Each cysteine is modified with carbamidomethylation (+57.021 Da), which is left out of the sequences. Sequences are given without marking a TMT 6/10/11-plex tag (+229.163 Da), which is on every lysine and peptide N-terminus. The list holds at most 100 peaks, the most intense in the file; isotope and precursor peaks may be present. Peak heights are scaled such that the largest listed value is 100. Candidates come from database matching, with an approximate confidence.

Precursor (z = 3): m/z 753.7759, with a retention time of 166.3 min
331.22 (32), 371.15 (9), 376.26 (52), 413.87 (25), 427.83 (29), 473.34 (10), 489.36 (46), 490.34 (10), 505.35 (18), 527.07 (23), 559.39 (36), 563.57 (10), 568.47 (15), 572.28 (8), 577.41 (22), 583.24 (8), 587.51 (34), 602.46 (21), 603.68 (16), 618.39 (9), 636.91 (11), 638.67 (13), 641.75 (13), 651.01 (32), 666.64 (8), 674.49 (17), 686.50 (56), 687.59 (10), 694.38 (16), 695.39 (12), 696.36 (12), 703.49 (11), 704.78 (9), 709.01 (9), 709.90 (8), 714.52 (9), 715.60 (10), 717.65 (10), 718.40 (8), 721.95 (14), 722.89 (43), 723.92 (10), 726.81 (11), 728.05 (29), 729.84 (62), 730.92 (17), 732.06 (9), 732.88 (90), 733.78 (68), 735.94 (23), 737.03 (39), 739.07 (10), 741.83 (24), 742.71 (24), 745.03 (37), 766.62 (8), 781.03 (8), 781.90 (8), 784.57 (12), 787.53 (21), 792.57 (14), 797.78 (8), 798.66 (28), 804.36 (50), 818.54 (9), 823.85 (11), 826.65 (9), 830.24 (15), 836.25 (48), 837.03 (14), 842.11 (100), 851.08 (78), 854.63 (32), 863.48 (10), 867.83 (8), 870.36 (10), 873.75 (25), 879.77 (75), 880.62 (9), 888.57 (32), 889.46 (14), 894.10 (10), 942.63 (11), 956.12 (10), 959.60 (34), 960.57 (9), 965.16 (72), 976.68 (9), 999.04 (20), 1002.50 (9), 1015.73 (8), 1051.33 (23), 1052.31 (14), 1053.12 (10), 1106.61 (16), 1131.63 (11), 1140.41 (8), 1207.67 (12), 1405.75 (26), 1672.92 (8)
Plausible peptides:
  KPGLPTTFATLDIDGVR (99%)
Mods: only the fixed ones
Formula: C97[13C]8H173N23[15N]2O29
Calculated mass: 2258.3040 Da
Precursor error: +0.8 ppm
Backbone bonds with an ion: 10 of 16
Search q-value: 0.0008
Source protein: Gephyrin (GPHN, Q9NQX3)
Location: 602-618
Protein's organism: Homo sapiens
Peptide ends: one end was not made by the enzyme
Ions assigned:
ion	m/z
y3	331.22
b4²⁺	427.83
b6²⁺	527.07
y5	559.39
b7²⁺	577.41
b1	587.51
b8²⁺	651.01
y6	674.49
b9²⁺	686.50
y13²⁺	703.49
b10-H2O²⁺	728.05
b10²⁺	737.03
b11-H2O²⁺	784.57
y7	787.53
a4	826.65
b12-H2O²⁺	842.11
b12²⁺	851.08
b4	854.63
y8	888.57
y8 iso1	889.46
b14-H2O²⁺	956.12
y9	959.60
y9 iso1	960.57
b14²⁺	965.16
y10	1106.61
y11	1207.67
y13	1405.75
y16	1672.92

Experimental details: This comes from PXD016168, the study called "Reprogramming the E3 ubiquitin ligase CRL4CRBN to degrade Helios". organism=Homo sapiens. The sample: run type: fraction series; strain: Jurkat; material: cells; health: T-cell acute lymphoblastic leukemia cell line; time: 4 hours; tmt channels: vehicle (DMSO) x3, ALV1 1 µM, ALV2 1 µM; fraction: 24. Digestion protease: trypsin. Acquisition details: instrument Orbitrap Fusion Lumos, fragmentation CID. MS2 resolution: low (0.5 m/z tolerance).